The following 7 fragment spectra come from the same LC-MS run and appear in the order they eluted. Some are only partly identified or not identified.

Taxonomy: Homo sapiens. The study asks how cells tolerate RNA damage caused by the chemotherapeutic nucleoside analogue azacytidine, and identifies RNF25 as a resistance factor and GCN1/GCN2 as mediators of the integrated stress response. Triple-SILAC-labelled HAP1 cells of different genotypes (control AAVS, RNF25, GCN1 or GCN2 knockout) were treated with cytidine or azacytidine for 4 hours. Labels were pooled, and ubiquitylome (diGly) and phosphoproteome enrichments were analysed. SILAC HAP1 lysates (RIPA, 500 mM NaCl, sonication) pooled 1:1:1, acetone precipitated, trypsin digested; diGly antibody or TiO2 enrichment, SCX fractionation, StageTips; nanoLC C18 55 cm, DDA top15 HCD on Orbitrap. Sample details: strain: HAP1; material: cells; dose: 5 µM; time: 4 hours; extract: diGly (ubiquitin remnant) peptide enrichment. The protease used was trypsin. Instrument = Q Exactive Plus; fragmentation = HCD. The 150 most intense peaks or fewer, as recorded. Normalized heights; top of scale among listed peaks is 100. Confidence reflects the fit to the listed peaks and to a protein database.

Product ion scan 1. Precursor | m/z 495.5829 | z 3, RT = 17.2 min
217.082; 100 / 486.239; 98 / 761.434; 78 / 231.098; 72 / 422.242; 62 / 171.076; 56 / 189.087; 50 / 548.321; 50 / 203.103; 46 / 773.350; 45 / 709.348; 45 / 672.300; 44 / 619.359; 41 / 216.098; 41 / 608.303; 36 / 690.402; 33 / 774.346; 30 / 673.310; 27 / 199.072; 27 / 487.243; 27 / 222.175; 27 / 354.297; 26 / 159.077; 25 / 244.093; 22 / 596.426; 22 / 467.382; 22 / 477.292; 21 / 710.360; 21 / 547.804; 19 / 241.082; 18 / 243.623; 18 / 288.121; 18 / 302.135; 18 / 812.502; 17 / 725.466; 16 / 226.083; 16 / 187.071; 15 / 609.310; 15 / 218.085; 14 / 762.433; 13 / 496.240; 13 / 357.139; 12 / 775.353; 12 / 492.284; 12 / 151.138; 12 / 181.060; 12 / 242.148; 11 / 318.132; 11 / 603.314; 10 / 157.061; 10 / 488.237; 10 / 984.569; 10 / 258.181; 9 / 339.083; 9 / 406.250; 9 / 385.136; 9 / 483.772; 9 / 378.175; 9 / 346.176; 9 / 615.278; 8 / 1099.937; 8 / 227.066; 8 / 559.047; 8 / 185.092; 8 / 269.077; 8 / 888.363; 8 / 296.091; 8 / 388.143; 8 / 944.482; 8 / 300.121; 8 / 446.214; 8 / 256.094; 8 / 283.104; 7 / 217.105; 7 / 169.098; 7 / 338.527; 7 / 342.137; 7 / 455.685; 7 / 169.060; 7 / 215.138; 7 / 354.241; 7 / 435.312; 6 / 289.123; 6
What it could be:
* NEEEGNSEEIK[+4.0251]AK[+4.0251] (prob. 99%)
Intensity explained: 15%
Cleavages seen: 9 of 12
Taxon: Homo sapiens
Labelled peaks: 151.138 y1, 216.098 a2, 222.175 y2, 226.083 b2-H2O, 227.066 b2-NH3, 244.093 b2, 354.297 y3, 467.382 y4, 483.772 y9-NH3++, 492.284 y9++, 547.804 y10-H2O++, 596.426 y5, 725.466 y6, 812.502 y7

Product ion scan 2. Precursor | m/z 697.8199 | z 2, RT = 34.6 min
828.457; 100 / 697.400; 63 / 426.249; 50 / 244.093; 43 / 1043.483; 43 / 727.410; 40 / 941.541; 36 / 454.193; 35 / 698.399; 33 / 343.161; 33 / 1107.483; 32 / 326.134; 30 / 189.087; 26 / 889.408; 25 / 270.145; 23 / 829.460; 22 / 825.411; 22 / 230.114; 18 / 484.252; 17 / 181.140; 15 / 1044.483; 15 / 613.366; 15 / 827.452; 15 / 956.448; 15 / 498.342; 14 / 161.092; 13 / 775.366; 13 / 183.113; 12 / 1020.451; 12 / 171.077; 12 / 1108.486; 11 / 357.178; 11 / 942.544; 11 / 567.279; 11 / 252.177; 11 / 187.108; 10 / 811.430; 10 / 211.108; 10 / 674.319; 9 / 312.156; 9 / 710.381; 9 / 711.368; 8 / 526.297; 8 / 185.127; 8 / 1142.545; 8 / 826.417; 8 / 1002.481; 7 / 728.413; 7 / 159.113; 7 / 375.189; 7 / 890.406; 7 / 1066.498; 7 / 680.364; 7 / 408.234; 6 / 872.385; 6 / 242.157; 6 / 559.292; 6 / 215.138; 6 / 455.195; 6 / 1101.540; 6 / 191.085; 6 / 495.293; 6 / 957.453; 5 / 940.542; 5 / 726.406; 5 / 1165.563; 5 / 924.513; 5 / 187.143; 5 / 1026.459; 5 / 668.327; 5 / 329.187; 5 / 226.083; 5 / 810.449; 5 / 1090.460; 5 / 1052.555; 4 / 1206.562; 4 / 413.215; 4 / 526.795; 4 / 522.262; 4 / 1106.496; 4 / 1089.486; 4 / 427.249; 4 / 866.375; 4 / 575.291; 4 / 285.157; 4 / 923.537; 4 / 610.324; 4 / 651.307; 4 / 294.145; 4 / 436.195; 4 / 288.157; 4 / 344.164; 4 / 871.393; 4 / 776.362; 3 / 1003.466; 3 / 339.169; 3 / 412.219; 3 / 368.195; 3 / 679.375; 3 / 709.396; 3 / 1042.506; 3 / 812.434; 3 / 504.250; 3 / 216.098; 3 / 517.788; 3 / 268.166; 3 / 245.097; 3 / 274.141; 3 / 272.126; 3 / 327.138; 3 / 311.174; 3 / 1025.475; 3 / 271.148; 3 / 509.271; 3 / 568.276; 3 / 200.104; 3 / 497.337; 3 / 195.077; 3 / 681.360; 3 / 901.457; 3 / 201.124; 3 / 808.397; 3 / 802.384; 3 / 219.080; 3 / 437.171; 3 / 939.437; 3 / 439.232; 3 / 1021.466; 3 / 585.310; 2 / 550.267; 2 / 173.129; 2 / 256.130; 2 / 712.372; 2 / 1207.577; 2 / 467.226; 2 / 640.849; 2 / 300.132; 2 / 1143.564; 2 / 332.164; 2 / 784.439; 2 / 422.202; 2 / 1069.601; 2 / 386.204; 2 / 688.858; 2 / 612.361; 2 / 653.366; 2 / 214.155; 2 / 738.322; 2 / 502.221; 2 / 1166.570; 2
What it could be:
* TSVSMNTDNLM[+15.9949]R[+10.0083] (prob. 99%)
Intensity explained: 30%
Cleavages seen: 9 of 11
Taxon: Homo sapiens
Labelled peaks: 161.092 a2, 171.077 b2-H2O, 185.127 y1, 189.087 b2, 256.130 internal SVS-H2O, 268.166 y2-CH4SO, 270.145 b3-H2O, 271.148 b3-H2O isotope, 274.141 internal SVS, 288.157 b3, 332.164 y2, 343.161 internal DNL, 344.164 internal DNL isotope, 357.178 b4-H2O, 375.189 b4, 495.293 y4-CH4SO, 502.221 y8-NH3++, 559.292 y4, 610.324 y5-CH4SO, 674.319 y5, 711.368 y6-CH4SO, 712.372 y6-CH4SO isotope, 775.366 y6, 825.411 y7-CH4SO, 826.417 y7-CH4SO isotope, 871.393 y7-H2O, 872.385 y7-NH3, 889.408 y7, 890.406 y7 isotope, 956.448 y8-CH4SO, 957.453 y8-CH4SO isotope, 1020.451 y8, 1043.483 y9-CH4SO, 1044.483 y9-CH4SO isotope, 1090.460 y9-NH3, 1107.483 y9, 1108.486 y9 isotope, 1206.562 y10

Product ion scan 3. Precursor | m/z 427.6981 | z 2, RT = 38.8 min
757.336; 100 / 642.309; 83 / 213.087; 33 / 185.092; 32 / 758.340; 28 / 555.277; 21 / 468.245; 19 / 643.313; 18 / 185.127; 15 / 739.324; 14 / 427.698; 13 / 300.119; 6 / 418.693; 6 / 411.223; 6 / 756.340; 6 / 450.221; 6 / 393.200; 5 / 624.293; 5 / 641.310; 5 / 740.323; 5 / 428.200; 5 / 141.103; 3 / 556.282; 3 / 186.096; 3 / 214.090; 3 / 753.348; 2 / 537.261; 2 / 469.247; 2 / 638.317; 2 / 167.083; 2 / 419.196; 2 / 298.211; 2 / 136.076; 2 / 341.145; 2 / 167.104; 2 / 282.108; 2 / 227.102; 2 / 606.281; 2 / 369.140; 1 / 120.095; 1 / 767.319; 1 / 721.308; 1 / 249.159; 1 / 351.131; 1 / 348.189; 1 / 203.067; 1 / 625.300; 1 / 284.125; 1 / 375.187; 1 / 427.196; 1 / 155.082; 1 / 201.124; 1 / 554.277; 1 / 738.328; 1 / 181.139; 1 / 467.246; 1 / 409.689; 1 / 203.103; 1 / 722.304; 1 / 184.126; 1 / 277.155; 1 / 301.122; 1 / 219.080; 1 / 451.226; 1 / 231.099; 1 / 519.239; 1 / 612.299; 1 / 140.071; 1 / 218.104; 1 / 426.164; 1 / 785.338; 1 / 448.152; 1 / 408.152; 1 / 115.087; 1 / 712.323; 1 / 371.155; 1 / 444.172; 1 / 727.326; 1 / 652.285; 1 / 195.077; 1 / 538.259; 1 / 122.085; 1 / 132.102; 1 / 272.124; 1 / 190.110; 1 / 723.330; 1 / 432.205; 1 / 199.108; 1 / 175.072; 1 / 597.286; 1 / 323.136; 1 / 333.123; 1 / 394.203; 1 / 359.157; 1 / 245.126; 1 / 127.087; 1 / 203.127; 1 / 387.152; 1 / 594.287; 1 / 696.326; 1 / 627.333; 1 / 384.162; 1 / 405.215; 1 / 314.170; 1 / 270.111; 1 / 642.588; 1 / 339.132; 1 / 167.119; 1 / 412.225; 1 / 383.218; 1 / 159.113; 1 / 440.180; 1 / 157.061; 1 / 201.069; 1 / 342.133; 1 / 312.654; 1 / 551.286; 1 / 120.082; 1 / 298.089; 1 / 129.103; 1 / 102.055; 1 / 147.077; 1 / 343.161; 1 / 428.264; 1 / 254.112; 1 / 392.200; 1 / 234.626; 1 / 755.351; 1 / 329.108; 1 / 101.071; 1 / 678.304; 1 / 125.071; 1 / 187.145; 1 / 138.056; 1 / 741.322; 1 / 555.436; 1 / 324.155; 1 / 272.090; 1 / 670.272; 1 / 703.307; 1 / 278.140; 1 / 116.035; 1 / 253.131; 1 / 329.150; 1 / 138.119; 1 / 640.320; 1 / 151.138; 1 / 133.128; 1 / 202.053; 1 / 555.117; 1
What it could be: no reliable match

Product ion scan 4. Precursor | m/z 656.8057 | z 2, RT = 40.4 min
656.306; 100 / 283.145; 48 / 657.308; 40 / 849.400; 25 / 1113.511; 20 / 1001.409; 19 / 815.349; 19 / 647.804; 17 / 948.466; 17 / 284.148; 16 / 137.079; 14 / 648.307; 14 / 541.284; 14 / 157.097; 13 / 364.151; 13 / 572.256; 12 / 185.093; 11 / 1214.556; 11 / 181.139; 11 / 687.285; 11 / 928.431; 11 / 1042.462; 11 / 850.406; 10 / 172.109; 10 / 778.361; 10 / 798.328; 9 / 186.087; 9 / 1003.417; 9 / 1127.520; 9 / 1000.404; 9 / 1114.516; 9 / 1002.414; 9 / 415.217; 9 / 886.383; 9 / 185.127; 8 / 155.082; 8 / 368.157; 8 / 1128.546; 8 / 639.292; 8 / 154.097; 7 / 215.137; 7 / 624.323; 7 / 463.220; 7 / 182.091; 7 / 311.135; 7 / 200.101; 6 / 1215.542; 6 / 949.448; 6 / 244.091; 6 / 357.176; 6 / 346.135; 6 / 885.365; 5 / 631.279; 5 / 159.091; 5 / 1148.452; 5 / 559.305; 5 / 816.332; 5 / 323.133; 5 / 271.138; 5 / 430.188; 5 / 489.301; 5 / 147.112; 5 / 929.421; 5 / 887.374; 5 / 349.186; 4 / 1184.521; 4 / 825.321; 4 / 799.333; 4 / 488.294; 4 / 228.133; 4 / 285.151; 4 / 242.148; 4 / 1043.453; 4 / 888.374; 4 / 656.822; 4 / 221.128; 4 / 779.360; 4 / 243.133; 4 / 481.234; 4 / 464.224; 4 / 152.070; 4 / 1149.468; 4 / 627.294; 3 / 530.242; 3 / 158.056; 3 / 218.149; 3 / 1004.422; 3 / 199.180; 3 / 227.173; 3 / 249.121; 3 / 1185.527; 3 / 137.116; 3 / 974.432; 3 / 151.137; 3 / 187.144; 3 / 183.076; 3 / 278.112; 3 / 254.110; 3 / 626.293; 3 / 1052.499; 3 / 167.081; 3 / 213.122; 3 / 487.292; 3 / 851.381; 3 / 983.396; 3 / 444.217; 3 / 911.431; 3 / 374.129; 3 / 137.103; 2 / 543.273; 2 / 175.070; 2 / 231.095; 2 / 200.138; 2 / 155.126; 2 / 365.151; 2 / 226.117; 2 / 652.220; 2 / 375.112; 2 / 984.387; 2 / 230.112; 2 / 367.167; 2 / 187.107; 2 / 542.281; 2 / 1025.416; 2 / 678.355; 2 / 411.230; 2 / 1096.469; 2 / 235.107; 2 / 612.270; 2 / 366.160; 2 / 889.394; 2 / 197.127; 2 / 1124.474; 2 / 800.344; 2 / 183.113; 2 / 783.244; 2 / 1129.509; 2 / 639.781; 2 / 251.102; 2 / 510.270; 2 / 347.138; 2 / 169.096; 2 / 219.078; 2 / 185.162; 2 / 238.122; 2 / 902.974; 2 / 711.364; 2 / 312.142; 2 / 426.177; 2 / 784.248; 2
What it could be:
* QAANLQDC[+125.0477]YR[+6.0201] (prob. 90%)
Taxon: Homo sapiens
Labelled peaks: 172.109 a2, 181.139 y1, 182.091 b2-H2O, 183.076 b2-NH3, 200.101 b2, 254.110 b3-NH3, 271.138 b3, 357.176 internal LQD, 367.167 b4-H2O, 368.157 b4-NH3, 481.234 b5-NH3, 572.256 y3, 647.804 prec-H2O++, 648.307 prec-H2O++ isotope, 687.285 y4, 798.328 y5-NH3, 799.333 y5-NH3 isotope, 815.349 y5, 928.431 y6, 1042.462 y7, 1096.469 y8-NH3, 1113.511 y8, 1114.516 y8 isotope

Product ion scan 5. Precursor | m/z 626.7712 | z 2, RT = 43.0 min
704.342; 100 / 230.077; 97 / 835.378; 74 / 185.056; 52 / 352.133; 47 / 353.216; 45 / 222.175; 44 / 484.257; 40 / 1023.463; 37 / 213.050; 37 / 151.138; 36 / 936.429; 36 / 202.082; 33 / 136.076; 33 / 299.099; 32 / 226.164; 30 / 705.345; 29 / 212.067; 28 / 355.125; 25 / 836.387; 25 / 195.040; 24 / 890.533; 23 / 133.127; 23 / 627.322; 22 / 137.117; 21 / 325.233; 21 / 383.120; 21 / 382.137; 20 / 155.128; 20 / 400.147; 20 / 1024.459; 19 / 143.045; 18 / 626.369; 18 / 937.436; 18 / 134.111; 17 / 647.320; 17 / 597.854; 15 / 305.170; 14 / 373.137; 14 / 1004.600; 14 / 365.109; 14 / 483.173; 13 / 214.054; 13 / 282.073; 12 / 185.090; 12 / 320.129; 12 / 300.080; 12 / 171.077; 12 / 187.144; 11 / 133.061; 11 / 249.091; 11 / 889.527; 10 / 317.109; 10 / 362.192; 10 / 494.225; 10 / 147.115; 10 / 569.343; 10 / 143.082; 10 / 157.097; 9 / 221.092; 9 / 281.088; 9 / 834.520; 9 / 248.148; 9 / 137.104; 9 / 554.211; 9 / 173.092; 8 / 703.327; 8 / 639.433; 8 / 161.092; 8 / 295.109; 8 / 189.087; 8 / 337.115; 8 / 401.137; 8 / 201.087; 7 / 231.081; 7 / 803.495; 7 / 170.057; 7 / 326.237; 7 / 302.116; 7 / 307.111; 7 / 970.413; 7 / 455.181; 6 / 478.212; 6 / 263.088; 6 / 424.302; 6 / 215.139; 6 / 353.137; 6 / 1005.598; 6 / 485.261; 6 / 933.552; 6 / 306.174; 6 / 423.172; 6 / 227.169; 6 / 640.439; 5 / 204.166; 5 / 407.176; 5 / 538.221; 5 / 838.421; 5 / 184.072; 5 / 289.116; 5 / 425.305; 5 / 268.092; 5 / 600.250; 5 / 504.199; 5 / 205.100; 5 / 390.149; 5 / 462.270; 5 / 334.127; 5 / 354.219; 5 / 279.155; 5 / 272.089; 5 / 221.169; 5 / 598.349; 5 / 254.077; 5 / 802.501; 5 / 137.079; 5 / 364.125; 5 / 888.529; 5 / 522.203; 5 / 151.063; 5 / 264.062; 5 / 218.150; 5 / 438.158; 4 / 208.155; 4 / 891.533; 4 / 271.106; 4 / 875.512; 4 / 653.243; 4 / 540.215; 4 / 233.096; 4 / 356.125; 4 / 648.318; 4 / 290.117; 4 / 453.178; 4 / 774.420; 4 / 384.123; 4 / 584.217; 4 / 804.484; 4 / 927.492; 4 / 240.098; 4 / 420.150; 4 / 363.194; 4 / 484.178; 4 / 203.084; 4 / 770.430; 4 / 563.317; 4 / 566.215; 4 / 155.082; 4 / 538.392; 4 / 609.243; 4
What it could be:
* DNSTMGYMMAK[+4.0251] (prob. 99%)
Intensity explained: 55%
Cleavages seen: 9 of 10
Labelled peaks: 133.127 y1-H2O, 134.111 y1-NH3, 136.076 immonium Y, 137.079 immonium Y isotope, 151.138 y1, 161.092 internal ST-CO, 171.077 internal ST-H2O, 189.087 internal ST, 202.082 a2, 203.084 internal MA, 204.166 y2-H2O, 205.100 internal TM-CO, 212.067 b2-H2O, 213.050 b2-NH3, 214.054 b2-NH3 isotope, 221.092 internal GY, 222.175 y2, 230.077 b2, 231.081 b2 isotope, 233.096 internal TM, 263.088 internal MM, 289.116 a3, 290.117 internal TMG, 295.109 internal YM, 299.099 b3-H2O, 300.080 b3-NH3, 302.116 internal STM-H2O, 317.109 b3, 320.129 internal STM, 334.127 internal MMA, 352.133 internal MGY, 353.137 internal MGY isotope, 353.216 y3, 354.219 y3 isotope, 400.147 b4-H2O, 453.178 internal TMGY, 483.173 internal MGYM, 484.178 internal MGYM isotope, 484.257 y4, 485.261 y4 isotope, 647.320 y5, 648.318 y5 isotope, 704.342 y6, 705.345 y6 isotope, 835.378 y7, 836.387 y7 isotope, 936.429 y8, 937.436 y8 isotope, 1023.463 y9, 1024.459 y9 isotope

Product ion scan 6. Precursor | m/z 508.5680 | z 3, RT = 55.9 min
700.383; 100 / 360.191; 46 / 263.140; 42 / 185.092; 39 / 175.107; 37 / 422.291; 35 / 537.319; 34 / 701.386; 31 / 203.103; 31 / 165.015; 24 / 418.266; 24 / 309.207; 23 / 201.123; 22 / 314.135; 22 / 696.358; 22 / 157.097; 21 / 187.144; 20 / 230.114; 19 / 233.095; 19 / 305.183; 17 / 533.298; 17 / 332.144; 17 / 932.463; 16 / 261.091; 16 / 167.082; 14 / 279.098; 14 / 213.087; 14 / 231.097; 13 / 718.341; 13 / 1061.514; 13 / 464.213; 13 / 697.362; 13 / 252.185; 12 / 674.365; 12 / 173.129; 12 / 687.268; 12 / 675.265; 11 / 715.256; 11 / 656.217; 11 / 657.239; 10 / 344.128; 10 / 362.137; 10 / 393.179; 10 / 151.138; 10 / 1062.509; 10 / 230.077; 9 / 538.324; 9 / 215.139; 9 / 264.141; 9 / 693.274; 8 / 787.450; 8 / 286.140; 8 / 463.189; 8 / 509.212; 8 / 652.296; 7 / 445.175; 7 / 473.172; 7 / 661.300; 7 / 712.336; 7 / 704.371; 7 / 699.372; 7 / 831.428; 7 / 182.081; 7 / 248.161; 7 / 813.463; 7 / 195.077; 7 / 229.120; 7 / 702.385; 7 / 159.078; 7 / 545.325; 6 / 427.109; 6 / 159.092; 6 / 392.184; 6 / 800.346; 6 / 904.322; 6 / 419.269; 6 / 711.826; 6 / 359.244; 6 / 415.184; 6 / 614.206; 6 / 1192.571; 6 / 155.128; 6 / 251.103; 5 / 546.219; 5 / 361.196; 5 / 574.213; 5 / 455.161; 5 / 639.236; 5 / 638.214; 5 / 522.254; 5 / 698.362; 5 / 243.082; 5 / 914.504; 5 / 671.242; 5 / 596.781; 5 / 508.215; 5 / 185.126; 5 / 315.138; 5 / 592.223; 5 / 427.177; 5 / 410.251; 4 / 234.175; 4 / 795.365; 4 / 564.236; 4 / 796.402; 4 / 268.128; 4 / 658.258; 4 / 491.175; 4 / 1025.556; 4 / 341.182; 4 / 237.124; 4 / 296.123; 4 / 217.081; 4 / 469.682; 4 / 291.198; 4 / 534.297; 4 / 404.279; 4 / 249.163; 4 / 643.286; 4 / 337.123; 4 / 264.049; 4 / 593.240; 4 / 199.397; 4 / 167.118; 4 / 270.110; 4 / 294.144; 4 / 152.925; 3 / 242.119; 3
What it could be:
* TTEMETIYDLGTK with a sodium ion in place of a proton (+21.982 Da); the site is not settled (prob. 90%)
Taxon: Homo sapiens
Labelled peaks: 175.107 a2, 185.092 b2-H2O, 201.123 y4-NH3++, 203.103 b2, 248.161 y2, 305.183 y3, 314.135 b3-H2O, 315.138 b3-H2O isotope, 332.144 b3, 344.128 internal TEM-H2O, 362.137 internal TEM, 418.266 y4, 419.269 y4 isotope, 445.175 b4-H2O, 463.189 b4, 522.254 y9-H2O++, 564.236 a5, 574.213 b5-H2O, 592.223 b5, 596.781 y10++, 652.296 y11-H2O++, 661.300 y11++, 675.265 b6-H2O, 693.274 b6, 711.826 y12++, 718.341 y6, 831.428 y7, 932.463 y8, 1061.514 y9, 1062.509 y9 isotope, 1192.571 y10

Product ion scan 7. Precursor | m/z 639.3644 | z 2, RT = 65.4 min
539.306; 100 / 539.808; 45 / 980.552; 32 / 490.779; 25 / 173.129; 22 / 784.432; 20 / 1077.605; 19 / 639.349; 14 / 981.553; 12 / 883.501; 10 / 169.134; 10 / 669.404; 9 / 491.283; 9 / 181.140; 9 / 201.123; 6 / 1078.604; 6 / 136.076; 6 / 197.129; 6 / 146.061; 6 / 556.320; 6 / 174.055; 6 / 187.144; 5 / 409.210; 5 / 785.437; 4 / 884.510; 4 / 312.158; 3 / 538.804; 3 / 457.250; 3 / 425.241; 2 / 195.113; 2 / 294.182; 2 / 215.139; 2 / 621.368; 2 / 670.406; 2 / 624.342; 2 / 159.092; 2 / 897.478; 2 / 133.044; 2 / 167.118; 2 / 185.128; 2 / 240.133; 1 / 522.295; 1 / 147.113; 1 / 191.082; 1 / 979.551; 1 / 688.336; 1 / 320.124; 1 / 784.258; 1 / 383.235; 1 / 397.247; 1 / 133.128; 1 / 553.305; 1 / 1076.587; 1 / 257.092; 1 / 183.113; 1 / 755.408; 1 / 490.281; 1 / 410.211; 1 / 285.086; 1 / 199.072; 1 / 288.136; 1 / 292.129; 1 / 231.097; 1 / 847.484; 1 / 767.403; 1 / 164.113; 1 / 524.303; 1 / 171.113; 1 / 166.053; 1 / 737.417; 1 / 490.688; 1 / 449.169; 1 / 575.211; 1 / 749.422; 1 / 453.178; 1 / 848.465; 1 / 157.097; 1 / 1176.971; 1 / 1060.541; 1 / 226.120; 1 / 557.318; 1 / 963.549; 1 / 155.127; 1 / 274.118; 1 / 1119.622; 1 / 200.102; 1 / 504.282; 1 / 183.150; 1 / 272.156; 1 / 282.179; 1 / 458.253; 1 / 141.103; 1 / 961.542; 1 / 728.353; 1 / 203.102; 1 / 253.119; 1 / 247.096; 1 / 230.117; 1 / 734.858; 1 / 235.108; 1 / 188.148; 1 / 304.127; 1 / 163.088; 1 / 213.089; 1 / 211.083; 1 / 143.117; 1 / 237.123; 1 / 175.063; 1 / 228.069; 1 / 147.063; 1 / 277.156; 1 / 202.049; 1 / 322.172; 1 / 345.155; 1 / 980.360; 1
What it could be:
* TVPPVDIVFER[+6.0201] (prob. 99%)
Intensity explained: 77%
Cleavages seen: 8 of 10
Taxon: Homo sapiens
Labelled peaks: 164.113 y1-NH3, 167.118 internal PP-CO, 169.134 internal VP-CO, 173.129 a2, 181.140 y1, 183.113 b2-H2O, 195.113 internal PP, 197.129 internal VP, 201.123 b2, 294.182 internal VPP, 312.158 internal PVD, 409.210 internal PPVD, 410.211 internal PPVD isotope, 425.241 internal PVDI, 457.250 y3, 458.253 y3 isotope, 490.779 y8++, 491.283 y8++ isotope, 522.295 internal PPVDI, 539.306 y9++, 539.808 y9++ isotope, 556.320 y4, 669.404 y5, 670.406 y5 isotope, 767.403 y6-NH3, 784.432 y6, 785.437 y6 isotope, 883.501 y7, 884.510 y7 isotope, 980.552 y8, 981.553 y8 isotope, 1077.605 y9, 1078.604 y9 isotope